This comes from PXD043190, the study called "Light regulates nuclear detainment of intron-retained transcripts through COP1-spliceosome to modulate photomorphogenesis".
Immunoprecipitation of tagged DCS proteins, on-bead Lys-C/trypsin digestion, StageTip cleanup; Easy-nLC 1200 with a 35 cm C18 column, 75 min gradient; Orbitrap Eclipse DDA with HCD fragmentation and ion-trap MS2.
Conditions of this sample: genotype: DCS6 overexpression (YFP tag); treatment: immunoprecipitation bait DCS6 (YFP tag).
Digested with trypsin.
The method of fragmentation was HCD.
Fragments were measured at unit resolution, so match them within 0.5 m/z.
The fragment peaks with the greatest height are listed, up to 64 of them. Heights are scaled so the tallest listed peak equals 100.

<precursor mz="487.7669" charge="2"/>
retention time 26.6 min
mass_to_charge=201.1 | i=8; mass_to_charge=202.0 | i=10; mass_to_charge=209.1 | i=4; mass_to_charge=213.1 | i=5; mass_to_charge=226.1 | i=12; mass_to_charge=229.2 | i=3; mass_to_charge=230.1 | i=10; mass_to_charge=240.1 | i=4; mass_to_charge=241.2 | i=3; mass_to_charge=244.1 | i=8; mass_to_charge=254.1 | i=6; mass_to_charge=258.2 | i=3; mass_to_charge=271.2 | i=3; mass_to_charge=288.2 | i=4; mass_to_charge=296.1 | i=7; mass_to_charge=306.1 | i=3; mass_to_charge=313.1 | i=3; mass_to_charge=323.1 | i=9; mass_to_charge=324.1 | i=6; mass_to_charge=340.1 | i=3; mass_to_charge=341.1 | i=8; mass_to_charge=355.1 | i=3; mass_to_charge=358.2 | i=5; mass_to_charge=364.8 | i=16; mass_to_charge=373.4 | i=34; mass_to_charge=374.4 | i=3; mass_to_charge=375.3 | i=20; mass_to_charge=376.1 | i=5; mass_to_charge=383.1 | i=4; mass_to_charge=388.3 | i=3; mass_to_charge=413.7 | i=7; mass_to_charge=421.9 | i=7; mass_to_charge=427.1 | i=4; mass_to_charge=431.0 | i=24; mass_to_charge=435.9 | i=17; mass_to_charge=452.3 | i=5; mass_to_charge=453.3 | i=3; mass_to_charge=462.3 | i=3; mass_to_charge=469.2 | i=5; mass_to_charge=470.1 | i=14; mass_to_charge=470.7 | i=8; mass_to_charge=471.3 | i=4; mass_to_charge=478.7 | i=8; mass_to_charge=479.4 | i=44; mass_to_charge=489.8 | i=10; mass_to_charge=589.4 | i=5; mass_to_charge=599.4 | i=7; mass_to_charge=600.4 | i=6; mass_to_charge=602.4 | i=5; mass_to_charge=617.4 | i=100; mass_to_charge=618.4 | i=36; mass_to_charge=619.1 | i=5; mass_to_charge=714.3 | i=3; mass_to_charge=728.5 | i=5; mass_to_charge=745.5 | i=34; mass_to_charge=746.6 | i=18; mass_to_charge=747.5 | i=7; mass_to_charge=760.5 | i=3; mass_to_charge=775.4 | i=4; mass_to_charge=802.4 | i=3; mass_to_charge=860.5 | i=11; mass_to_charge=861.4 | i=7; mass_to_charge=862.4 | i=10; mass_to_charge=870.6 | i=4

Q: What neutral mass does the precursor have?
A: 973.519 Da, where the mass equals 2 times (m/z − 1.00728).

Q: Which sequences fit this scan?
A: {"NDKELSLR": 0.99}

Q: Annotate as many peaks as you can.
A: 202.0 (a2), 213.1 (b2-NH3), 230.1 (b2), 244.1 (b4++), 271.2 (y2-NH3), 288.2 (y2), 340.1 (b3-H2O), 341.1 (b3-NH3), 373.4 (y6++), 375.3 (y3), 376.1 (y3 iso1), 431.0 (y7++), 469.2 (b4-H2O), 471.3 (y4-NH3), 599.4 (y5-H2O), 617.4 (y5), 618.4 (y5 iso1), 728.5 (y6-NH3), 745.5 (y6), 746.6 (y6 iso1), 860.5 (y7), 861.4 (y7 iso1)

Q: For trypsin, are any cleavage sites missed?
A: Yes, 1: after K3.

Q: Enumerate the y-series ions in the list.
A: y2, y3, y5, y6 and y7.